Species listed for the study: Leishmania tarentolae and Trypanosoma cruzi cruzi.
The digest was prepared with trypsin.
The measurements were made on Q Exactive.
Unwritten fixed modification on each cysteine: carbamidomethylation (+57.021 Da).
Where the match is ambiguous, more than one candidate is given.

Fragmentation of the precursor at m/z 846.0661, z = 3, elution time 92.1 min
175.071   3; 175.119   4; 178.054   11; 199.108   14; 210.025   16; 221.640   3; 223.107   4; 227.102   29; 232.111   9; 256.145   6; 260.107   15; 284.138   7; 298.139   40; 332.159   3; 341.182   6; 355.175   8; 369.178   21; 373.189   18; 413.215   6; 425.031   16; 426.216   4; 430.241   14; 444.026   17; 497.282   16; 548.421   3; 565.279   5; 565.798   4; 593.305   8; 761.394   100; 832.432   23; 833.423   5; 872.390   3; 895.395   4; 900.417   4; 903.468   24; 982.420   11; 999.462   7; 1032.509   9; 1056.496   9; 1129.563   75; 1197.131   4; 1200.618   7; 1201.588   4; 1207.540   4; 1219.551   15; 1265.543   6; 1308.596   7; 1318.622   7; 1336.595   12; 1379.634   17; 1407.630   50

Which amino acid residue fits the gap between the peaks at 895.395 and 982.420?
The peaks are 87.025 apart, matching serine (S) with residue mass 87.032.

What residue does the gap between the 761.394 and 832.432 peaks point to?
The match is alanine (A): gap 71.038, residue mass 71.037.

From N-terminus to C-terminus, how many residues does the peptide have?
Length: 24 residues.

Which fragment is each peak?
175.119 = y1; 430.241 = y4; 593.305 = y5; 761.394 = y7; 832.432 = y8; 903.468 = y9; 1032.509 = y10; 1129.563 = y11; 175.071 = b2; 895.395 = b8; 982.420 = b9; 1336.595 = b12; 1407.630 = b13; 413.215 = y4-NH3; 1308.596 = a12; 1379.634 = a13; 199.108 = int. PE-CO; 227.102 = int. PE; 256.145 = int. PW-CO; 284.138 = int. PW; 298.139 = int. APE; 332.159 = int. PAY; 355.175 = int. PWA; 369.178 = int. AAPE; 426.216 = int. PWAA

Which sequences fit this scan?
SSYTGERNSPWAAPEAAPAYPSAR
Probability: 99%